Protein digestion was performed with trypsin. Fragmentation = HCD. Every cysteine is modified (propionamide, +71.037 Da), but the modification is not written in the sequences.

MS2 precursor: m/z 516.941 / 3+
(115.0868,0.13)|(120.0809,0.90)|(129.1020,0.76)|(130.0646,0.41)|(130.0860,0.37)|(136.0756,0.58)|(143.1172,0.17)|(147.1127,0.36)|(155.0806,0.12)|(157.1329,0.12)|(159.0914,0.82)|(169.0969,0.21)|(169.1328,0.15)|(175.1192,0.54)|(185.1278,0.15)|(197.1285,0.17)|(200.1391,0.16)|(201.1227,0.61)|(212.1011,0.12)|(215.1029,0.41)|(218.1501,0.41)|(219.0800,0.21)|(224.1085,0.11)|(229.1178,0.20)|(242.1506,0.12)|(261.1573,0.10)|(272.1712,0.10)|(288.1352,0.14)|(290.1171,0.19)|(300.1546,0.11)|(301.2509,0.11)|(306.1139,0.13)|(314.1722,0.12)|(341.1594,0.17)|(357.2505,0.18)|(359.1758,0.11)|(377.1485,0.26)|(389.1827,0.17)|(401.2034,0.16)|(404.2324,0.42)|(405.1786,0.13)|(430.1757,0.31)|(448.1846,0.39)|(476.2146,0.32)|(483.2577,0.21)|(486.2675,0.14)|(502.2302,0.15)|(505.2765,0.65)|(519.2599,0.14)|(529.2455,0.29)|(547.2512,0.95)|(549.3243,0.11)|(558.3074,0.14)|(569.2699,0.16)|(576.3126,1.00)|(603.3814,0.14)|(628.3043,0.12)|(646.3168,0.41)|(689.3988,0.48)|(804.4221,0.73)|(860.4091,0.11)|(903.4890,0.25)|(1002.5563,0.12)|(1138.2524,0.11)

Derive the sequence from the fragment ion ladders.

A precursor at m/z 516.941 with charge 3+ means a neutral mass of 1547.801 Da.

Beginning at water plus a proton (19.018), read the y ions from the C-terminus:
y1 147.1127: +128.0949 = K
y2 218.1501: +71.0374 = A
y3 404.2324: +186.0823 = W
y4 505.2765: +101.0441 = T
y5 576.3126: +71.0361 = A
y6 689.3988: +113.0862 = L/I
y7 804.4221: +115.0233 = D
y8 903.4890: +99.0669 = V
y9 1002.5563: +99.0673 = V
Taking the last y ion from MH+ leaves 546.25 = a gap of unknown composition

b series from the N-terminal end, starting value H+ (1.007):
b 242.1506: +241.1433 = a gap (could be L/I + Q, in either order)
b 405.1786: +163.0280 = M(+31.99)
b 476.2146: +71.0360 = A
b 547.2512: +71.0366 = A
b 646.3168: +99.0656 = V
b 860.4091: +214.0923 = a gap (could be D + V, in either order)

That gives <gap 241.1433>M(+31.99)AAVVDLATWAK; these steps do not settle the rest. Read L as L or I.

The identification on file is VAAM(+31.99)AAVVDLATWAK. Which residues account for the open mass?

- VAA: calculated 241.143, observed 241.1433
The whole peptide comes to 1547.802 Da, against 1547.801 measured.

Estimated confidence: 0.90
Assigned peaks: 129.1020 y1-H2O; 130.0860 y1-NH3; 143.1172 a2; 147.1127 y1; 157.1329 int. LA-CO; 159.0914 imm. W; 185.1278 int. LA; 200.1391 y2-H2O; 201.1227 y2-NH3; 215.1029 int. VD; 218.1501 y2; 229.1178 int. DL; 242.1506 b3; 288.1352 int. TW; 300.1546 int. DLA; 314.1722 int. VVD; 377.1485 int. AAM(+31.99)A; 401.2034 int. DLAT; 404.2324 y3; 405.1786 b4; 476.2146 b5; 505.2765 y4; 519.2599 a6; 529.2455 b6-H2O; 547.2512 b6; 558.3074 y5-H2O; 576.3126 y5; 628.3043 b7-H2O; 646.3168 b7; 689.3988 y6; 804.4221 y7; 860.4091 b9; 903.4890 y8; 1002.5563 y9